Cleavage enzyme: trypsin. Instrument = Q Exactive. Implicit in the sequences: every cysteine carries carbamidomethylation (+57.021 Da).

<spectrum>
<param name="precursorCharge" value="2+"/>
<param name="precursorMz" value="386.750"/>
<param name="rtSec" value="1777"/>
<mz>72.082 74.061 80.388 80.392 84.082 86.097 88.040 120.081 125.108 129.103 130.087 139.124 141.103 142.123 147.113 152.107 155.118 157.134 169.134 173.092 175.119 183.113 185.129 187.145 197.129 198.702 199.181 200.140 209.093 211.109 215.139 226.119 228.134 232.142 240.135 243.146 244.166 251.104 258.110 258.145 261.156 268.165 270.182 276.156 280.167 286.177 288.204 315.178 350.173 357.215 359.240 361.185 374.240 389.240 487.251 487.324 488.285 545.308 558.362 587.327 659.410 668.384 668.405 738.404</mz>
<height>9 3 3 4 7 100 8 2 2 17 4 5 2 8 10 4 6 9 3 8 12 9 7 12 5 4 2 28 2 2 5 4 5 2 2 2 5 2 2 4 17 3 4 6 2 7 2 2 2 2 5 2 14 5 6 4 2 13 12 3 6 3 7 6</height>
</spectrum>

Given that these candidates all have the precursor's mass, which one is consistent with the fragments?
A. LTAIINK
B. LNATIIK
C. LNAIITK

The answer is A. A count of matched b and y ions gives 9 for A, 3 for B and 3 for C.

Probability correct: 99%
Matched peaks: 74.061 (T immonium) | 84.082 (K-NH3 immonium) | 86.097 (L/I immonium) | 129.103 (y1-H2O+) | 130.087 (y1-NH3+) | 147.113 (y1+) | 157.134 (internal-AI-CO) | 173.092 (internal-TA) | 185.129 (internal-AI) | 187.145 (a2+) | 197.129 (b2-H2O+) | 200.140 (internal-IN-CO) | 215.139 (b2+) | 228.134 (internal-IN) | 243.146 (y2-H2O+) | 244.166 (y4++) | 261.156 (y2+) | 268.165 (b3-H2O+) | 286.177 (b3+) | 357.215 (y3-NH3+) | 374.240 (y3+) | 487.324 (y4+) | 558.362 (y5+) | 659.410 (y6+)